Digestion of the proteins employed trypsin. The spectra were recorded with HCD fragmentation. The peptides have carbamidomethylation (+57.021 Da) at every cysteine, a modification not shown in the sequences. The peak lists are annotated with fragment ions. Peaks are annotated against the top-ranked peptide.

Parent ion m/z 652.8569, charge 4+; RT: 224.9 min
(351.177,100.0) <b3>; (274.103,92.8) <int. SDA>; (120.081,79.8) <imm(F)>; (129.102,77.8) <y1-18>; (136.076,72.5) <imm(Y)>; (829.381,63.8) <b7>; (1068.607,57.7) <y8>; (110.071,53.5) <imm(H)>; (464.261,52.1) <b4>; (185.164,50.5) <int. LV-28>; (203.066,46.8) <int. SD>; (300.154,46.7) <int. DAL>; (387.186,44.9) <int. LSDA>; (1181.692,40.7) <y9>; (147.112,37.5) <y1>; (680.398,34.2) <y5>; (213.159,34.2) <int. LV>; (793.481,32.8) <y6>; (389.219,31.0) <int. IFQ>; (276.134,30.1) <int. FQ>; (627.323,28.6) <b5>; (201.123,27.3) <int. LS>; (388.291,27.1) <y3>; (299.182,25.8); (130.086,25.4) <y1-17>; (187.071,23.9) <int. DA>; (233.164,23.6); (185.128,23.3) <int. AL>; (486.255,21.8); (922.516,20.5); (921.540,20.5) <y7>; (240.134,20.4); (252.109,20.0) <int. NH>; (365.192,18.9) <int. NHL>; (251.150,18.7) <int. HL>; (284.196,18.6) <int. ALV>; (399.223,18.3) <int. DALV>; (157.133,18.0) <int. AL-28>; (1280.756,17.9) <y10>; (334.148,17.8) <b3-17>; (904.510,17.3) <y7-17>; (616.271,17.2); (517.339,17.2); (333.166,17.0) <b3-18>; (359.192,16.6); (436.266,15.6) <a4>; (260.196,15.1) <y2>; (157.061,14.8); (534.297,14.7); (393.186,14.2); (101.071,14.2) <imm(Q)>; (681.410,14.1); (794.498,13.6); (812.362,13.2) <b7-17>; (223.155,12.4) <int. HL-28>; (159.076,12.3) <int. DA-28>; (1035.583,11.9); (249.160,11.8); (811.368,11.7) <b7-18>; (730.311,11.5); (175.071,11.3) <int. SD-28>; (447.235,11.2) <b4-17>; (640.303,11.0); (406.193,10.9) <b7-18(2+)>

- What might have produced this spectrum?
  VNHLYSDLSDALVIFQLYEKIK
Match probability: 0.99